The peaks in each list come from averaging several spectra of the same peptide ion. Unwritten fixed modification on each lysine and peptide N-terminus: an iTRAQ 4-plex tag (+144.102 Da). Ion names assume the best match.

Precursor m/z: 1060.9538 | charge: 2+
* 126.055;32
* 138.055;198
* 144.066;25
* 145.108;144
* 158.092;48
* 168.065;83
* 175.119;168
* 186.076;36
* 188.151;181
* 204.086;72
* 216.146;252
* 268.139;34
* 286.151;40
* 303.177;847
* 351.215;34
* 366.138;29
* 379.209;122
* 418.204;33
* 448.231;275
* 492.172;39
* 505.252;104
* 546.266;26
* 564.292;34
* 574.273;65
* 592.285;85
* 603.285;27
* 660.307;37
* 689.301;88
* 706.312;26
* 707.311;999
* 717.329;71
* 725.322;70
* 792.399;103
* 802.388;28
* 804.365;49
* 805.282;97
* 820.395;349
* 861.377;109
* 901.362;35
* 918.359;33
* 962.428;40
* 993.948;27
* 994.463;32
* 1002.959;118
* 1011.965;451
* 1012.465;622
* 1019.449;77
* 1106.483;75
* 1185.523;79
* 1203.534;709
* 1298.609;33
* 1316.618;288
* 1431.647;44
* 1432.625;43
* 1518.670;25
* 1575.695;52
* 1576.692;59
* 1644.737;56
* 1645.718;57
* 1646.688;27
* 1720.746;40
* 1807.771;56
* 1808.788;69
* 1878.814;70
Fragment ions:
y1+ +R 175.119
y3+ +GA 303.177
y4+ +D 418.204
y6+ +GA 546.266
y7+ +G 603.285
y8+ +G 660.307
y9+ +G 717.329
y10+ +S 804.365
y11+ +G 861.377
y12+ +T 962.428
y13+ +G 1019.449
y14+ +S 1106.483
y15+ +P 1203.534
y16+ +L 1316.618
y17+ +D 1431.647
b1+ +A 216.146
b2+ +Y 379.209
b6+ 805.282
y1-NH3+ 158.092
y3-NH3+ 286.151
y15-H2O+ 1185.523
y16-H2O+ 1298.609
y21-H3PO4+ 1807.771
b3-H3PO4+ 448.231
b4-H3PO4+ 505.252
b5-H3PO4+ 592.285
b6-H3PO4+ 707.311
b7-H3PO4+ 820.395
b19-H3PO4+ 1720.746
a1+ 188.151
a2+ 351.215
parent-H3PO4++ 1011.965
intact tag 145.108
parent-H3PO4++ isotope 1012.465
y21-H3PO4+ isotope 1808.788
Ranking:
#1 AYS[Phospho]GSDLPSGTGSGGGGADGAR 99%
Mods: phosphorylation on S3
Theoretical neutral mass: 2119.8930 Da
From protein: E3 ubiquitin-protein ligase ZNRF2 (Znrf2, Q71FD5)
Residues: 16-37
Protein's organism: Mus musculus

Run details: In terms of species, the sample is from Mus musculus. Fragmentation was carried out by HCD.